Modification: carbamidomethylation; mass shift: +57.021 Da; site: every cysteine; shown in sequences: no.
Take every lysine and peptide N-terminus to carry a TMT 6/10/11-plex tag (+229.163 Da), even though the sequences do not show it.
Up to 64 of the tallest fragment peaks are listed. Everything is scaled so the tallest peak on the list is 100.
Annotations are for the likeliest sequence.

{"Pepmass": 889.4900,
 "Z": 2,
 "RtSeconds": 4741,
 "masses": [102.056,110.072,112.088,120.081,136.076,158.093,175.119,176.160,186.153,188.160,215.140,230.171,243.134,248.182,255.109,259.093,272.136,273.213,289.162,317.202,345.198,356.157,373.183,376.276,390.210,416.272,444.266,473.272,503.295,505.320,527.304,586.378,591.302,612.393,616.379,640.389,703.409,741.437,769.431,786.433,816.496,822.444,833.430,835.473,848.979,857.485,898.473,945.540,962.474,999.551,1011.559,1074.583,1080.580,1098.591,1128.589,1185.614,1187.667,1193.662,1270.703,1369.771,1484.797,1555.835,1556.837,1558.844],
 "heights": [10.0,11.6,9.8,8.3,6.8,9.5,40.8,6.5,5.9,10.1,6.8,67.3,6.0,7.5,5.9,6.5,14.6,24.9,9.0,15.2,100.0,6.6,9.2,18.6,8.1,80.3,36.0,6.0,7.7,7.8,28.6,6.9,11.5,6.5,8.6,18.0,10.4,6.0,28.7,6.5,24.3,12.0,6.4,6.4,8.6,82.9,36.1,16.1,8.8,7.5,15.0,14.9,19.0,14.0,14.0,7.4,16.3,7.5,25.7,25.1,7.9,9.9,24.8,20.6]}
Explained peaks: 102.06 [Imm-E] | 112.09 [Imm-R-NH3] | 158.09 [y1-NH3+] | 175.12 [y1+] | 215.14 [int LT] | 230.17 [intact tag] | 243.13 [int LE] | 259.09 [int EE] | 272.14 [y2-NH3+] | 289.16 [y2+] | 317.20 [a1+] | 345.20 [b1+] | 373.18 [y3-NH3+] | 390.21 [y3+] | 416.27 [a2+] | 444.27 [b2+] | 473.27 [y8++] | 503.30 [y4+] | 527.30 [b3-CH4SO+] | 591.30 [b3+] | 616.38 [y5+] | 640.39 [b4-CH4SO+] | 703.41 [y6+] | 769.43 [b5-CH4SO+] | 816.50 [y7+] | 833.43 [b5+] | 857.49 [precursor-CH4SO++] | 898.47 [b6-CH4SO+] | 945.54 [y8+] | 962.47 [b6+] | 1011.56 [b7-CH4SO+] | 1074.58 [y9+] | 1098.59 [b8-CH4SO+] | 1187.67 [y10+] | 1270.70 [y11-CH4SO+] | 1369.77 [y12-CH4SO+]
Call: DVM[Oxidation]LEELSLLTNR
Confidence: highly likely
Theoretical neutral mass: 1776.9494 Da; Mass error: +9.0 ppm; Explained intensity: 74%; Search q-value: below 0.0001; Species: Mus musculus; Residues the ladder does not order: none

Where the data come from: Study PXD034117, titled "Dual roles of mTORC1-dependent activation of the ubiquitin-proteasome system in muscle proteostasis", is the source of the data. Species of origin: Mus musculus. Conditions of this sample: material: skeletal muscle. enzyme=trypsin. The measurements were made on Q Exactive HF.